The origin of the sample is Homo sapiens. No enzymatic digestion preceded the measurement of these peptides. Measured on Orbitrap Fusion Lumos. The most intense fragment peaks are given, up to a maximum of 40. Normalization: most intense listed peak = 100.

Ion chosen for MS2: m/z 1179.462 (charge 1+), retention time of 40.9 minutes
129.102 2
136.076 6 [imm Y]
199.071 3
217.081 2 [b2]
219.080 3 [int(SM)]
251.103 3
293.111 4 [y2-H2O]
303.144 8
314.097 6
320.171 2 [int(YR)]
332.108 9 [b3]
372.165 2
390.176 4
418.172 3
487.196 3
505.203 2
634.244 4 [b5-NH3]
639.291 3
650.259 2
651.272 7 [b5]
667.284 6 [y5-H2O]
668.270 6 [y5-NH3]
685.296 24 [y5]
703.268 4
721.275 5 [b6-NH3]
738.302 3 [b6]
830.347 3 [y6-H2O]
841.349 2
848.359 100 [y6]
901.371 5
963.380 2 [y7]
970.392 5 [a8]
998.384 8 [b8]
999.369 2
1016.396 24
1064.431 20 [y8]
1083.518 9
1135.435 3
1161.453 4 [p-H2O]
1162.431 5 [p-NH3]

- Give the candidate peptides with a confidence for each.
  DTDYRSMEY
Match probability: 99%

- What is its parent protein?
  RNA-binding protein 6 (RBM6, P78332), residues 398 to 406.

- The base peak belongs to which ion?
  The signal at m/z 848.359 corresponds to y6, namely the last 6 residues (YRSMEY), charge 1+.

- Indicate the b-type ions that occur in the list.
  b2, b3, b5, b6 and b8.